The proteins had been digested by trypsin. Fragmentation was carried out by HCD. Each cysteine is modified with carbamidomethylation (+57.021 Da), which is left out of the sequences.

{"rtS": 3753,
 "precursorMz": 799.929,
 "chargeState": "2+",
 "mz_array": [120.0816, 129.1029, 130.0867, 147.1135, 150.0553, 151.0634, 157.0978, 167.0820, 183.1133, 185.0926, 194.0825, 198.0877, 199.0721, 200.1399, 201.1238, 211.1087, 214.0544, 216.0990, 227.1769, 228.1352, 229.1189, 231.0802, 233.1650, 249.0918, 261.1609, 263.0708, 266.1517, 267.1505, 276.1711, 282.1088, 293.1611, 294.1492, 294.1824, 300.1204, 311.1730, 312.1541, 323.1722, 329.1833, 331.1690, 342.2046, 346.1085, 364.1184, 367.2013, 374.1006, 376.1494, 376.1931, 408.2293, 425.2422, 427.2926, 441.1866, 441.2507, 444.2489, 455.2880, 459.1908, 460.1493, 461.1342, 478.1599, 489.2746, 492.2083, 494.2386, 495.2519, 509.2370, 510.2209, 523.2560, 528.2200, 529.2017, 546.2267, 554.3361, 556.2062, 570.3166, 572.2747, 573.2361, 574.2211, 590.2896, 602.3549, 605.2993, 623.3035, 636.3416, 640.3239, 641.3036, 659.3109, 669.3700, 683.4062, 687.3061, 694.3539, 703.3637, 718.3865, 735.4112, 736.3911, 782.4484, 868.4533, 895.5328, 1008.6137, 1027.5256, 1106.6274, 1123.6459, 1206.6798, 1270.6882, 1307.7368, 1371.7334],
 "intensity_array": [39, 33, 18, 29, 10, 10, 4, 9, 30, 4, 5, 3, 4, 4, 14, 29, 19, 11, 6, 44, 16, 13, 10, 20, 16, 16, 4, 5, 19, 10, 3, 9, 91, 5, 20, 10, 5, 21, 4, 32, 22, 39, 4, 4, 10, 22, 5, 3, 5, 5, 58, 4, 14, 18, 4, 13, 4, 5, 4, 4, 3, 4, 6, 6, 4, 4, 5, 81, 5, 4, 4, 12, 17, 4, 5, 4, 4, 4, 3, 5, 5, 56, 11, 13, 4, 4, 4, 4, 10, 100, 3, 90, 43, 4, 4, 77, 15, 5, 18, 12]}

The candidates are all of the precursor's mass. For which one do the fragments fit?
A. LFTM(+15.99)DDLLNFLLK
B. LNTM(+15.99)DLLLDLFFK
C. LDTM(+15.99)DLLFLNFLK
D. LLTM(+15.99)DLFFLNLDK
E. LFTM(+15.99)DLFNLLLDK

B, that is, LNTM(+15.99)DLLLDLFFK. The counts of b and y ions that match are 3 for A, 13 for B, 2 for C, 6 for D and 3 for E.

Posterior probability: 0.99
Peak assignments: 147.11: y(1)+; 294.18: y(2)+; 441.25: y(3)+; 554.34: y(4)+; 669.37: y(5)+; 782.45: y(6)+; 895.53: y(7)+; 1008.61: y(8)+; 1123.65: y(9)+; 1270.69: y(10)+; 1371.73: y(11)+; 228.14: b(2)+; 329.18: b(3)+; 129.10: y(1)-H2O+; 130.09: y(1)-NH3+; 276.17: y(2)-H2O+; 1106.63: y(9)-NH3+; 1206.68: y(10)-CH4SO+; 1307.74: y(11)-CH4SO+; 211.11: b(2)-NH3+; 311.17: b(3)-H2O+; 312.15: b(3)-NH3+; 459.19: b(4)-NH3+; 573.24: b(5)-H2O+; 574.22: b(5)-NH3+; 687.31: b(6)-NH3+; 1027.53: b(9)-H2O+; 200.14: a(2)+; 198.09: internal NT-H2O; 201.12: internal DL-CO; 216.10: internal NT; 227.18: internal LL; 229.12: internal DL; 231.08: internal TM(+15.99)-H2O; 233.17: internal LF-CO; 249.09: internal TM(+15.99); 261.16: internal LF; 263.07: internal M(+15.99)D; 342.20: internal DLL; 346.11: internal TM(+15.99)D-H2O; 364.12: internal TM(+15.99)D; 408.23: internal LFF; 455.29: internal DLLL; 478.16: internal NTM(+15.99)D; 489.27: internal LDLF; 523.26: internal DLFF; 120.08: immonium F